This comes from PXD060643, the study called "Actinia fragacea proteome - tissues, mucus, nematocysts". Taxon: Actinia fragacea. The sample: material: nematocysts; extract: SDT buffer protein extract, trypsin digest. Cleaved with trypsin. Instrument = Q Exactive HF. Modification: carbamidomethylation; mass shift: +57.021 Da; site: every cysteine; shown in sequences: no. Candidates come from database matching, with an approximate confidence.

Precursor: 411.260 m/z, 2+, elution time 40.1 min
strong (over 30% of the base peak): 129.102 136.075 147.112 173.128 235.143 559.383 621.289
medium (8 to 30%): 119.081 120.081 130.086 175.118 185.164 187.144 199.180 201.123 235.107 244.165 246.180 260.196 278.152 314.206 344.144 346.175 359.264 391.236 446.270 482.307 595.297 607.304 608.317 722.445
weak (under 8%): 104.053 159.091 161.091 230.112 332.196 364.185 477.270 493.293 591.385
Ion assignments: 147.112 y1 +K | 246.180 y2 +V | 359.264 y3 +L | 559.383 y5 +SL | 722.445 y6 +Y | 129.102 y1-18 | 130.086 y1-17 | 235.143 a2 | 314.206 int. SLL | 346.175 int. YSL-18 | 364.185 int. YSL | 477.270 int. YSLL | 136.075 Y immonium
Peptide candidates:
1. VYSLLVK | 0.98
Molecular formula: C40H68N8O10 | Explained intensity: 40% | Cleavages seen: 5 of 6 | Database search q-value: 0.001 | Residues the ladder does not order: S3-L4